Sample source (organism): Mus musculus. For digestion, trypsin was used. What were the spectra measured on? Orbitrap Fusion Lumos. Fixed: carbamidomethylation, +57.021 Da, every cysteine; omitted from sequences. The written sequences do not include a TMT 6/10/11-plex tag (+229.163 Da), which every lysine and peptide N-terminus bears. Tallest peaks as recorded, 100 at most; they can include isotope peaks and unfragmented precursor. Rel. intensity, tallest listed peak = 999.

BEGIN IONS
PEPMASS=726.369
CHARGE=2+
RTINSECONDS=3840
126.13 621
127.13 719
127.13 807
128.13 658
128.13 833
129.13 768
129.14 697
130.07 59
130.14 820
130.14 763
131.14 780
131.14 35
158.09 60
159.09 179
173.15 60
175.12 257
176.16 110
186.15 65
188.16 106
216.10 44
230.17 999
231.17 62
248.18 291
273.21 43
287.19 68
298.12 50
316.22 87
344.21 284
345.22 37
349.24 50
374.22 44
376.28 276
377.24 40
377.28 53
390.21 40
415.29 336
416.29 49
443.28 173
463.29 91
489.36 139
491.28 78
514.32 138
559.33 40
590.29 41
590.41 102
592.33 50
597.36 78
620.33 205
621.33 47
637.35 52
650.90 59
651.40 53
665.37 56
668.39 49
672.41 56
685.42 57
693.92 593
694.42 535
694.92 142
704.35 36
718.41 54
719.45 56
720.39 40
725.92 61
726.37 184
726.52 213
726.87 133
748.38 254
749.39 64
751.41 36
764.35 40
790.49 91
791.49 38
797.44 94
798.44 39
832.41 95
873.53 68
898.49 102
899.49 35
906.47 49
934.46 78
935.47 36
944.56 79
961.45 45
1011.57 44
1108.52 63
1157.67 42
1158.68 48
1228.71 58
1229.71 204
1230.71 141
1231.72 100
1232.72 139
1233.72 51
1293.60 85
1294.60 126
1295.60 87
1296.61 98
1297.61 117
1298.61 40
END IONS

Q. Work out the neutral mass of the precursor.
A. It is 1450.723 Da, since (m/z − 1.00728) × 2 gives that value.

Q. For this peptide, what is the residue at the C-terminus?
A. Arginine (R)

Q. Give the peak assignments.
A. {"175.12": "y1", "390.21": "y3", "704.35": "y5", "832.41": "y6", "961.45": "y7", "1108.52": "y8", "344.21": "b1", "491.28": "b2", "620.33": "b3", "748.38": "b4", "934.46": "b5", "158.09": "y1-NH3", "316.22": "a1", "463.29": "a2", "592.33": "a3", "720.39": "a4", "906.47": "a5", "726.37": "precursor++", "159.09": "imm(W)", "230.17": "whole tag", "126.13": "reporter", "127.13": "reporter", "127.13": "reporter", "128.13": "reporter", "128.13": "reporter", "129.13": "reporter", "129.14": "reporter", "130.14": "reporter", "130.14": "reporter", "131.14": "reporter", "131.14": "reporter", "231.17": "whole tag isotope", "345.22": "b1 isotope", "621.33": "b3 isotope", "726.87": "precursor++ isotope", "749.39": "b4 isotope", "935.47": "b5 isotope"}

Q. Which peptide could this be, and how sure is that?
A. {"NFEQWQSQR": "near certain, 99%"}
Further peaks fit a co-eluting peptide: GGVAM[Oxidation]AETLK, 2+, precursor 725.92. Ions: y1 376.28, b3 443.28, y2 489.36, b4 514.32, y3 590.41, y4 719.45, y5 790.49